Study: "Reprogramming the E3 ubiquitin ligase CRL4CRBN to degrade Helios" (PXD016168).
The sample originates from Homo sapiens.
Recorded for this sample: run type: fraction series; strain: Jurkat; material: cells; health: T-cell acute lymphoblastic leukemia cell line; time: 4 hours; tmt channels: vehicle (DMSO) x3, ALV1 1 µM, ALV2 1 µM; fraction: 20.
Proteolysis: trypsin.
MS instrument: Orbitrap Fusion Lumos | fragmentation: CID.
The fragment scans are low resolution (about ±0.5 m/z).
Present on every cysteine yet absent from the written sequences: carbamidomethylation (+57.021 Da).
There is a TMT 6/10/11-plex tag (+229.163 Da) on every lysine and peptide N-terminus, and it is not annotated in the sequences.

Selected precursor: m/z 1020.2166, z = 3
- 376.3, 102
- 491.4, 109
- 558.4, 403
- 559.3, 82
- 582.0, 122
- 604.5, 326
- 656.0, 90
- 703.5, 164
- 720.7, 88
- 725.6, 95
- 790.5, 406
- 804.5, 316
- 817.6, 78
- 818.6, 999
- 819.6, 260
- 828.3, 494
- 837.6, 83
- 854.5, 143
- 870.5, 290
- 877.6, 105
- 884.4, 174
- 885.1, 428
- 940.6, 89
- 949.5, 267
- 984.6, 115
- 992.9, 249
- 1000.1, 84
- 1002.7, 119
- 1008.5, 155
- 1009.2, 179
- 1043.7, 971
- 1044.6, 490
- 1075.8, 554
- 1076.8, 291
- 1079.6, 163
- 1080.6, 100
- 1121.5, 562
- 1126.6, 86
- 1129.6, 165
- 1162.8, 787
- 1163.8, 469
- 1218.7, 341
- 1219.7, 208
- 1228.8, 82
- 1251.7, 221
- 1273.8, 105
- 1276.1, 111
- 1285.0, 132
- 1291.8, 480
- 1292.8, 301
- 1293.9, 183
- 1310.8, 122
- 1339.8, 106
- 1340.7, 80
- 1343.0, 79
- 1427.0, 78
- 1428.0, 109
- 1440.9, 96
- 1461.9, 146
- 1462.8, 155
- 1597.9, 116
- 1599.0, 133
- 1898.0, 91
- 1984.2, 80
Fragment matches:
376.3  y1
491.4  y2
604.5  y3
703.5  y4
790.5  y5
877.6  y6
1075.8  y8
1162.8  y9
582.0  y9 2+
1291.8  y10
1461.9  y12
1008.5  y18 2+
1121.5  y20 2+
558.4  b3
818.6  b5
1043.7  b7
1310.8  b10
656.0  b10 2+
720.7  b11 2+
1597.9  b13
828.3  b14 2+
884.4  b15 2+
949.5  b16 2+
1984.2  b17
992.9  b17 2+
1285.0  b23 2+
1273.8  y10-H2O
559.3  b3 13C
819.6  b5 13C
1044.6  b7 13C
1076.8  y8 13C
1163.8  y9 13C
1292.8  y10 13C
1462.8  y12 13C
1599.0  b13 13C
Candidate: QSLPYPQPGLESAGIESPTSSVLDK (99%)
Modifications: only the fixed ones | Molecular formula: C130[13C]8H222N30[15N]2O45 | Calculated mass: 3057.6276 Da | Mass error: +0.1 ppm | Explained intensity: 71% | Bond coverage: 16 of 24 | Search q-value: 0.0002 | Protein match: Volume-regulated anion channel subunit LRRC8B (LRRC8B, Q6P9F7) | Position in protein: 204-228 | Stretches of unproven order: Q1-L3, P4-Y5, P6-Q7, P8-L10, S12-A13, P18-T19